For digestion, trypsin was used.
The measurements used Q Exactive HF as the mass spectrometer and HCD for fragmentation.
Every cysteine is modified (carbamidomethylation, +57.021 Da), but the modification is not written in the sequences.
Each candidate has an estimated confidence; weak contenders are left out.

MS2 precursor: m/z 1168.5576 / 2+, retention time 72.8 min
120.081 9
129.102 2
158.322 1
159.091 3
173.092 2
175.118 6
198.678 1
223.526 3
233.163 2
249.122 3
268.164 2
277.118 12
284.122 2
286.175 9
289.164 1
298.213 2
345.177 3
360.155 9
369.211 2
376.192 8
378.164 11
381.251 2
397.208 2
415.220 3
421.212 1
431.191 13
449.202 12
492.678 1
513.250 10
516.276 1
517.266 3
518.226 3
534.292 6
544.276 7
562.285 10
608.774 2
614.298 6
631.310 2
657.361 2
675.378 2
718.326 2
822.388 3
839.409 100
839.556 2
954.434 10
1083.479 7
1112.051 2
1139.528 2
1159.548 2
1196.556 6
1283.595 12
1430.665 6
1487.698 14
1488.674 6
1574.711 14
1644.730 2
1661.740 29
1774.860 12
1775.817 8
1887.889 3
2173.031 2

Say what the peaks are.
y1 = 175.118; y2 = 289.164; y3 = 376.192; y4 = 513.250; y5 = 614.298; y7 = 839.409; y8 = 954.434; y9 = 1083.479; y10 = 1196.556; y11 = 1283.595; y12 = 1430.665; y13 = 1487.698; y14 = 1574.711; y15 = 1661.740; y17 = 1887.889; b2 = 277.118; b3 = 378.164; b4 = 449.202; b5 = 562.285; b6 = 675.378; y7-NH3 = 822.388; y15-NH3 = 1644.730; b3-H2O = 360.155; b4-H2O = 431.191; b5-H2O = 544.276; b6-H2O = 657.361; a2 = 249.122; a5 = 534.292; parent-H2O^2 = 1159.548; int TA = 173.092; int TAL-H2O = 268.164; int TAL = 286.175; int ALL = 298.213; int LSSG = 345.177; int ETAL = 415.220; imm(F) = 120.081

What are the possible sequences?
FETALLSSGFSLEDPQTHSNR
Probability correct: 0.99

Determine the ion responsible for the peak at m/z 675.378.
m/z 675.378 is assigned as b6, that is, the first 6 residues (FETALL), charge 1+.

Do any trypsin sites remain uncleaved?
None present.